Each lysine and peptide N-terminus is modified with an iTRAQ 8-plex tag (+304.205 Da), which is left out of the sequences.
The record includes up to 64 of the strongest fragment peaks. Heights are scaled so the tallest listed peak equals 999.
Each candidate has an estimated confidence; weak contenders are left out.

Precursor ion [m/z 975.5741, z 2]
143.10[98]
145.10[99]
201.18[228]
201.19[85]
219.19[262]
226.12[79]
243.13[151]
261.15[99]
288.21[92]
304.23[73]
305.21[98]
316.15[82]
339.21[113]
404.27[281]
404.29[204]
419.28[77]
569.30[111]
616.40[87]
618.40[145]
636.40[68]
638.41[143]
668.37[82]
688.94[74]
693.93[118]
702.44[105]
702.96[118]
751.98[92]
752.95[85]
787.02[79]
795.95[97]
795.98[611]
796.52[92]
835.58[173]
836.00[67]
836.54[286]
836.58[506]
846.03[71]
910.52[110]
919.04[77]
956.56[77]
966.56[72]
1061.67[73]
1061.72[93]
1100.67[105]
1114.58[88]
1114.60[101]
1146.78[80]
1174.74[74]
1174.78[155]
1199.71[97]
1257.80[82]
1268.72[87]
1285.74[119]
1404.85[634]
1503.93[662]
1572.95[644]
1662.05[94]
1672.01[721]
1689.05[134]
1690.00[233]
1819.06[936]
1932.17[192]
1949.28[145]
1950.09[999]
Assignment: VKPQLTEVSVEI 99%
Modifications: only the fixed ones
Precursor mass error: -16.5 ppm
Cleavages seen: 10 of 11
Marked peaks: [(261.15, "y2"), (1114.60, "y10"), (404.27, "b1"), (836.58, "b2"), (1061.67, "b4"), (1174.78, "b5"), (638.41, "b6(2+)"), (1404.85, "b7"), (1503.93, "b8"), (795.98, "b9(2+)"), (1690.00, "b10"), (1819.06, "b11"), (243.13, "y2-H2O"), (1257.80, "b6-H2O"), (693.93, "b7-H2O(2+)"), (1572.95, "b9-H2O"), (1672.01, "b10-H2O"), (1146.78, "a5"), (226.12, "internal PQ"), (305.21, "whole tag")]

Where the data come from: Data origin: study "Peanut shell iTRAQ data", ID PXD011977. organism=Arachis hypogaea. Sample conditions: run type: fraction series; material: shell; extract: high-pH reversed-phase peptide fraction; itraq channels: mixed treatment conditions. Peptides were produced with trypsin as the protease. Run on TripleTOF 5600.